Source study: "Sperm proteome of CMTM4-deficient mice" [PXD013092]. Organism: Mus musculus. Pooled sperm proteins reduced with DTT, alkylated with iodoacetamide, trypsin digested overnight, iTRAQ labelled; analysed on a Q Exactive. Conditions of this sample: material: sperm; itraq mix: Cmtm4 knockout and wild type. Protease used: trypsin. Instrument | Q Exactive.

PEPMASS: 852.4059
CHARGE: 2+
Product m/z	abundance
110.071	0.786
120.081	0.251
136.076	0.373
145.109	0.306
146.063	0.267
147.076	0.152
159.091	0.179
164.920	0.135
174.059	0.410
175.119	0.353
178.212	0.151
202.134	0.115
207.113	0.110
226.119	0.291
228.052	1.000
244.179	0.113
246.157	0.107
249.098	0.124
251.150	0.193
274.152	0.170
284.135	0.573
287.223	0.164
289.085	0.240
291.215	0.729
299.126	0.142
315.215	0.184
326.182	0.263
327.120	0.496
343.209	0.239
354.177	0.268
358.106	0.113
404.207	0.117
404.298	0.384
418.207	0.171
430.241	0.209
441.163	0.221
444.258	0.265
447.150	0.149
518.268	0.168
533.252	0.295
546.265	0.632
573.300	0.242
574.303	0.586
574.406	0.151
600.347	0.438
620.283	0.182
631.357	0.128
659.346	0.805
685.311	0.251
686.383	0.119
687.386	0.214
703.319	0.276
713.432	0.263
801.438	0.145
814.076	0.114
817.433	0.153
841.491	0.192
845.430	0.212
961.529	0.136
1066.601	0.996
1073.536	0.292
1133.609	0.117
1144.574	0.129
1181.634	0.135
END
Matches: {"[Acetyl]-MDSFDPQQLGLSPAR": "very high, 99%"}
Modified residues: acetylation on the N-terminus; Formula: C73H114N20O25S; Theoretical neutral mass: 1702.7985 Da; Error: -0.7 ppm; Intensity explained: 27%; From protein: Dynein axonemal assembly factor 9 (Dnaaf9, Q7TT23); Residues: 1-15; Protein's organism: Mus musculus; Residues the ladder does not order: S3-F4, P6-Q7, G10-L11
Fragment ions: imm(F) (120.081), a1 (146.063), b1 (174.059), y1 (175.119), y2 (246.157), b2 (289.085), y3-NH3 (326.182), y3 (343.209), internal-PQQ (354.177), b3-H2O (358.106), y4 (430.241), y6 (600.347), y7 (713.432), y8 (841.491), y10 (1066.601), y11 (1181.634)